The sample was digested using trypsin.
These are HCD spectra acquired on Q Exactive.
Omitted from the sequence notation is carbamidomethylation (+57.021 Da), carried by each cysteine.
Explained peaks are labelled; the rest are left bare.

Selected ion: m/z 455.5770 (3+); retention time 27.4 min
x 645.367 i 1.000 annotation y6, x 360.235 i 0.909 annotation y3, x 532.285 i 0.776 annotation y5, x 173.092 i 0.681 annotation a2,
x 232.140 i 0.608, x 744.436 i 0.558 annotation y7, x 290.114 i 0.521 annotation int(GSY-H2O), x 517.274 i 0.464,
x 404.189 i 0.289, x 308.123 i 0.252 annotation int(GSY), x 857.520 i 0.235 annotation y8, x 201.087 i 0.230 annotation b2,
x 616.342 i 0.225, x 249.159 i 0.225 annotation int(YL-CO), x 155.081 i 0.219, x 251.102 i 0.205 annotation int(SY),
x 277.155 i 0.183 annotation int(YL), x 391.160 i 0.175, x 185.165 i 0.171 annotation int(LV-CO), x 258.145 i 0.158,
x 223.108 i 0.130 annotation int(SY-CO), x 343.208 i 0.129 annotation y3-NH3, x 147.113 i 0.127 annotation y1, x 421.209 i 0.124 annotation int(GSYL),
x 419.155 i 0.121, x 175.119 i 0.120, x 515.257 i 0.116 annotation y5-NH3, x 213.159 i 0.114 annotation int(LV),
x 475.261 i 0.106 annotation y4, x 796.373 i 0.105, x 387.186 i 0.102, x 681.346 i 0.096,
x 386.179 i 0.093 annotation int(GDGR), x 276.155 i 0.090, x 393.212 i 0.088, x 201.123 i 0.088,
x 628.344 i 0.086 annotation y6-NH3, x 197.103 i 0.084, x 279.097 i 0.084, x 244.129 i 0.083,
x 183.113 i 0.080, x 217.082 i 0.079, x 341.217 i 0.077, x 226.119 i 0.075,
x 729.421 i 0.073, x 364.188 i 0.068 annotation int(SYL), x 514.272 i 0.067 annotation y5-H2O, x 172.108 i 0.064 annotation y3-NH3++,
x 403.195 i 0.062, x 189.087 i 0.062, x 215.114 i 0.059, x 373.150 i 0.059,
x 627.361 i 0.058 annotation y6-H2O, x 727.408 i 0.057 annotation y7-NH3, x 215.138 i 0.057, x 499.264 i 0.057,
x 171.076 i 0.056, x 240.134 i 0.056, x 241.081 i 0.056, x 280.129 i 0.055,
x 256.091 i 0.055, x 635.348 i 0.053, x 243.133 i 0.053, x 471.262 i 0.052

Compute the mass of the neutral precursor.
Neutral mass = 3 × (m/z − 1.00728) = 1363.709 Da.

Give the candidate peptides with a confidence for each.
  AEGSYLVLGDGRK, 99%

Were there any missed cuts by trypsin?
1 altogether: after R12.

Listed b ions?
b2.